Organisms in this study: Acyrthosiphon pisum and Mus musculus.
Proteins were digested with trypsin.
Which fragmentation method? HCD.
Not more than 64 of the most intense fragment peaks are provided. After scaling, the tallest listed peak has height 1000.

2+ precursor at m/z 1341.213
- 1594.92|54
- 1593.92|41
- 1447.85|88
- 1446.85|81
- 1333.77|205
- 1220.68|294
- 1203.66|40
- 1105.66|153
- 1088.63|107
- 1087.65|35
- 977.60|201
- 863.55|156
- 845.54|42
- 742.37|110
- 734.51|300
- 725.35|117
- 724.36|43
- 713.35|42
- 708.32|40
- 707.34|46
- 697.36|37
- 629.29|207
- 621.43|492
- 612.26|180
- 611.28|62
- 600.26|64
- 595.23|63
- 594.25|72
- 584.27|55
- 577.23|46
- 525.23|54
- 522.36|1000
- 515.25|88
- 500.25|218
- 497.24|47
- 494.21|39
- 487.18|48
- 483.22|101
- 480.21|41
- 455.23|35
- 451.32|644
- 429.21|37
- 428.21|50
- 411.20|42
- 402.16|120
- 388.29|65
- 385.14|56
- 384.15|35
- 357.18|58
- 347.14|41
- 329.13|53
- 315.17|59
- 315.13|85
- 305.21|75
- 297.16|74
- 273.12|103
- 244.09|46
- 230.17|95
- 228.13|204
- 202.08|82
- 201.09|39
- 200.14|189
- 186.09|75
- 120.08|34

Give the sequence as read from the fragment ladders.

With m/z 1341.213 and charge 2+, the precursor has a neutral mass of 2680.411 Da.

For the y series, read from the C-terminus and start from water plus a proton (19.018):
y1 451.32: +432.30 = K(+304.21)
y2 522.36: +71.04 = A
y3 621.43: +99.07 = V
y4 734.51: +113.08 = L/I
y5 863.55: +129.04 = E
y6 977.60: +114.05 = N
y7 1105.66: +128.06 = Q
y8 1220.68: +115.02 = D
y9 1333.77: +113.09 = L/I
y10 1446.85: +113.08 = L/I
y11 1593.92: +147.07 = F
From the end of the y ladder to the whole peptide (MH+): 1087.50 = unidentified residues

The b ions, taken from the N-terminus, build up from a proton (1.007):
b2 228.13: +227.12 = a gap, perhaps A + R, or L/I + N, or Q + V
b3 315.17: +87.04 = S
b4 429.21: +114.04 = N
b5 500.25: +71.04 = A
b6 629.29: +129.04 = E
b7 742.37: +113.08 = L/I

The complement of y 1593.92 lies 346.14 from b 742.37: unidentified residues

Reading, N- to C-terminus: (227.12 Da)SNAEL(346.14 Da)FLLDQNELVAK[TMTpro] (unresolved stretches are given as masses). Leu and Ile weigh the same, so both are written L.

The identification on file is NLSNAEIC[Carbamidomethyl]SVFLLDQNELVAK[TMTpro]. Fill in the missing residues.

The gap of 227.12 is NL, calculated 227.127.
The gap of 346.14 is C[Carbamidomethyl]SV, calculated 346.131.
The peptide's calculated mass is 2680.407 Da.

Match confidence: 99%
Peak identities:
120.08	F immonium
186.09	int(NA)
200.14	a2
201.09	int(AE)
202.08	int(SN)
228.13	b2
244.09	int(DQ)
273.12	int(SNA)
297.16	b3-H2O
305.21	tag ion
315.13	int(NAE)
315.17	b3
329.13	int(C[Carbamidomethyl]SV-H2O)
347.14	int(C[Carbamidomethyl]SV)
357.18	int(LDQ)
402.16	int(SNAE)
411.20	b4-H2O
428.21	int(NAEI)
429.21	b4
451.32	y1
483.22	b5-NH3
487.18	int(DQNE)
494.21	int(C[Carbamidomethyl]SVF)
500.25	b5
522.36	y2
611.28	b6-H2O
612.26	b6-NH3
621.43	y3
629.29	b6
724.36	b7-H2O
725.35	b7-NH3
734.51	y4
742.37	b7
845.54	y5-H2O
863.55	y5
977.60	y6
1087.65	y7-H2O
1088.63	y7-NH3
1105.66	y7
1203.66	y8-NH3
1220.68	y8
1333.77	y9
1446.85	y10
1447.85	y10 M+1
1593.92	y11
1594.92	y11 M+1